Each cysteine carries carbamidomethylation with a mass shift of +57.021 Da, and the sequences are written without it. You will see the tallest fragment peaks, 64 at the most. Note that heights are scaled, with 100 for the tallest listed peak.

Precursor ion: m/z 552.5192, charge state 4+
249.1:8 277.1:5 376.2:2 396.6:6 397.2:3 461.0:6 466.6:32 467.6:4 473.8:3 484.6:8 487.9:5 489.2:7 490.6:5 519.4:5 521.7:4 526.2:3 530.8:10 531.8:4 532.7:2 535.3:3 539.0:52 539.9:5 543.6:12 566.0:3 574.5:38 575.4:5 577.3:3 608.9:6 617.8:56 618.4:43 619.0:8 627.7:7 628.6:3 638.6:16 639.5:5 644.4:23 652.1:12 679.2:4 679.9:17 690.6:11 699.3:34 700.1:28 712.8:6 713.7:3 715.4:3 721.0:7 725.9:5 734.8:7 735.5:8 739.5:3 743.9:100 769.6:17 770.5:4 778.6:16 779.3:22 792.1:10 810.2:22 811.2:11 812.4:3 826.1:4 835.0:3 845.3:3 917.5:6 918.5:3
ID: YIDFLSAYSAVNQGHCHPK (very strong, 99%)
Mods: only the fixed ones; Elemental formula: C99H143N27O29S; Calculated monoisotopic mass: 2206.0266 Da; Intensity explained: 47%; Cleavages seen: 7 of 18; Measured neutral mass: 2206.048 Da; Residues whose order the peaks leave open: Y1-I2, D3-F4, A10-K19
Fragment assignments:
mz,ion
249.1,a2
277.1,b2
466.6,y12^3+
530.8,b9^2+
539.0,b4
539.9,b4 13C
574.5,y10^2+
617.8,y11^2+
644.4,y17^3+
652.1,b5
690.6,y12-NH3^2+ or y12-H2O^2+
699.3,y12^2+
734.8,y13^2+
769.6,y14-NH3^2+ or y14-H2O^2+
778.6,y14^2+
792.1,b7-H2O
810.2,b7
811.2,b7 13C

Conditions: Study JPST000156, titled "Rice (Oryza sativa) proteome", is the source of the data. Origin (species): Oryza sativa. Shotgun proteogenomics of undifferentiated cultured rice cells to build a proteome database that maps peptides to the rice genome and finds novel gene features. Tryptic digests were analysed unfractionated or after strong cation exchange or isoelectric focusing fractionation. Tryptic digests of cultured rice cell proteins, optionally fractionated by SCX or IEF; nanoLC-MS/MS on an LTQ Orbitrap hybrid ion trap-orbitrap. Sample conditions: material: undifferentiated cultured cells; extract: tryptic digest; fraction: IEF fraction 5. Digestion protease: trypsin. MS used: LTQ Orbitrap. Expect fragment mass errors of up to 0.5 m/z.